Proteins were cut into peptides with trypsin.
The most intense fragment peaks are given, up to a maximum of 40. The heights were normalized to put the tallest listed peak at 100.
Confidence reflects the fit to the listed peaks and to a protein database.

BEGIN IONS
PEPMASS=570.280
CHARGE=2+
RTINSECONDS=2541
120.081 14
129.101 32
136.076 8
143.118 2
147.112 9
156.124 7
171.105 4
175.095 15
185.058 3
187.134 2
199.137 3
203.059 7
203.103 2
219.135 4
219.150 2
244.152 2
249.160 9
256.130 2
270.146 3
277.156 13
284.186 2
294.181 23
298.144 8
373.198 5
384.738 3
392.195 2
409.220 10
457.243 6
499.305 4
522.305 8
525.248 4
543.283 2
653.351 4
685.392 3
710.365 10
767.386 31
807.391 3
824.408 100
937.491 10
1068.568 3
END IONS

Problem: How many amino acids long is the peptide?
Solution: It has 11 residues.

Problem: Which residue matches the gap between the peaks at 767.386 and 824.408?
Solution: Peak-to-peak difference 57.022; matches glycine (G), residue mass 57.021.

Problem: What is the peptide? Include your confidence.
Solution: {"DSLGGGMISFR": 0.99}

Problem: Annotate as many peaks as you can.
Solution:
imm F 120.081
b2-H2O 185.058
y3-NH3 392.195
y3 409.220
y4 522.305
y6 710.365
y7 767.386
y8 824.408
y9 937.491